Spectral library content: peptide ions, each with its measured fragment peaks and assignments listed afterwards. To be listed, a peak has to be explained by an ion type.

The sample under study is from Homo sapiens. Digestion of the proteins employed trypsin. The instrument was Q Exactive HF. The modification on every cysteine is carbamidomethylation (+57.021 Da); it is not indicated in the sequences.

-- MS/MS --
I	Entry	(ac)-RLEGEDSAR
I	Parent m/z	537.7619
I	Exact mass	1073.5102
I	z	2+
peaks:
{102.055, 5%} imm E
{112.087, 7%} imm R-NH3
{158.093, 33%} y1-NH3
{159.076, 5%} int. SA
{175.119, 94%} y1
{199.118, 7%} b1
{229.129, 7%} y2-NH3
{333.188, 100%} y3
{441.247, 14%} b3
{448.215, 16%} y4
{498.263, 5%} b4
{528.758, 28%} parent-H2O 2+
{529.246, 31%} parent-NH3 2+
{627.307, 17%} b5
{634.279, 56%} y6
{742.338, 67%} b6
{763.320, 54%} y7
{829.363, 22%} b7
{872.413, 19%} a8
{876.404, 26%} y8
{900.403, 15%} b8
Confidence in the match: probable